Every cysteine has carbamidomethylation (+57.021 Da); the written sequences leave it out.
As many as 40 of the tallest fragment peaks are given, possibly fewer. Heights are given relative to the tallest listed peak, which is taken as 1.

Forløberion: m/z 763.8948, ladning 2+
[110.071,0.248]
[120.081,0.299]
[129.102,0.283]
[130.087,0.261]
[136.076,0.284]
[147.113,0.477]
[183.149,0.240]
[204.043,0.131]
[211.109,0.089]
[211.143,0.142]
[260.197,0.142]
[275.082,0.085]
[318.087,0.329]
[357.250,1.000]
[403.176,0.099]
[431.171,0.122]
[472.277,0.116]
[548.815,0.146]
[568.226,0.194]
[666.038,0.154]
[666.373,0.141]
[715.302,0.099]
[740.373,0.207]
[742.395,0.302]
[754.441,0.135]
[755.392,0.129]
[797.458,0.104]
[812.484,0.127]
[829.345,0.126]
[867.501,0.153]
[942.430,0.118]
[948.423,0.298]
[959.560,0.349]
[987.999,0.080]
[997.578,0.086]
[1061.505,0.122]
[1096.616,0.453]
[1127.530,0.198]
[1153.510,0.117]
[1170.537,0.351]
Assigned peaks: y1 +K at 147.113 | y2 +L at 260.197 | y3 +P at 357.250 | y4 +D at 472.277 | y7 +NLL at 812.484 | y8 +F at 959.560 | y9 +H at 1096.616 | y9 2+ at 548.815 | b1 +[Carbamyl]-C at 204.043 | b2 +N at 318.087 | b3 +I at 431.171 | b4 +H at 568.226 | b5 +F at 715.302 | b6 +N at 829.345 | b7 +L at 942.430 | b9 +LD at 1170.537 | y1-H2O at 129.102 | y1-NH3 at 130.087 | b9-NH3 at 1153.510 | a3 at 403.176 | parent-NH3 2+ at 755.392 | int(PL-CO) at 183.149 | int(PL) at 211.143 | imm. H at 110.071 | imm. F at 120.081
Sequence: [Carbamyl]-CNIHFNLLDPLK, 0.99
PTMs: carbamylation on the N-terminus; Chemical formula: C68H107N19O19S; Theoretical neutral mass: 1525.7711 Da; Bond coverage: 11 of 11; Species: Homo sapiens; Measured neutral mass: 1525.775 Da; Stretches of unproven order: none

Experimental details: Sample: Homo sapiens. Sample details: strain: U2OS; treatment: untreated; time: 0 h; extract: His10-SUMO-2 conjugate purification (denaturing). Enzymatic digestion was performed using trypsin. Fragmentation: HCD.